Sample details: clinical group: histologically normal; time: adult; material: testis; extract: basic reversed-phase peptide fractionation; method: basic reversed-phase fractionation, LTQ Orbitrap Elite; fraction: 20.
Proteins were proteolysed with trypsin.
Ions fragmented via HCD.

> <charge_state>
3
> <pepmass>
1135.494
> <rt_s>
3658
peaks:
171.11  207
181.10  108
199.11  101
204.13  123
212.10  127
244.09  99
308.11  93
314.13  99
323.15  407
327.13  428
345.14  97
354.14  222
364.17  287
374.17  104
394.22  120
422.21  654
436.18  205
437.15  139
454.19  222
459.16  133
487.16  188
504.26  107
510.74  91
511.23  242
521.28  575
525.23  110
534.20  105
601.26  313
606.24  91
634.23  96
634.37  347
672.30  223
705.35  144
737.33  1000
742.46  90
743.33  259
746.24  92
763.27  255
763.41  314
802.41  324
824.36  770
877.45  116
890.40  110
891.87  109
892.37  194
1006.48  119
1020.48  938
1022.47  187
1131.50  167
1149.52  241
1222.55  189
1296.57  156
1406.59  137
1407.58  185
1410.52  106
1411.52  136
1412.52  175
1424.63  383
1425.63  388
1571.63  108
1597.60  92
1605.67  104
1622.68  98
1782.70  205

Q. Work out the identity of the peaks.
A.
ion	m/z
y6+	737.33
y9+	1020.48
y7+	824.36
b4+	422.21
b5+	521.28
internal PND	327.13
b3+	323.15
b13+ M+1	1425.63
b13+	1424.63
b6+	634.37
b7+	763.41
y3+	364.17
internal PNDC(+57.02)FE	763.27
y4+	511.23
y10+	1149.52
internal PT-CO	171.11
y15++ M+1	892.37
b11+	1222.55
internal PNDC(+57.02)	487.16
b13-NH3+	1407.58
y10-H2O+	1131.50
y11+	1296.57
internal C(+57.02)FE	437.15
b13-H2O+	1406.59
internal PN	212.10
y2+	204.13
a4+	394.22
b9+	1006.48
b8+	877.45
internal PTPND	525.23
y15++	891.87
y13+	1571.63
internal PT-H2O	181.10
b5-NH3+	504.26
internal C(+57.02)FEP	534.20
internal FEP	374.17
b15-NH3+	1605.67
internal PT	199.11
internal EN	244.09
internal DPT	314.13
internal NET	345.14
internal PNDC(+57.02)F	634.23
internal C(+57.02)F	308.11
y9++	510.74

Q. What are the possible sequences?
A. ANHVVLENETDSDPTPNDC(+57.02)FEPVSPEFC(+57.02)GK (confidence 0.99)

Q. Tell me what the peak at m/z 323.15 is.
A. What appears at m/z 323.15 is b3+, namely the first 3 residues (ANH), charge 1+.

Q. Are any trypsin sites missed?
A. No missed sites.

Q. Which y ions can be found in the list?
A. y2, y3, y4, y6, y7, y9, y10, y11, y13 and y15.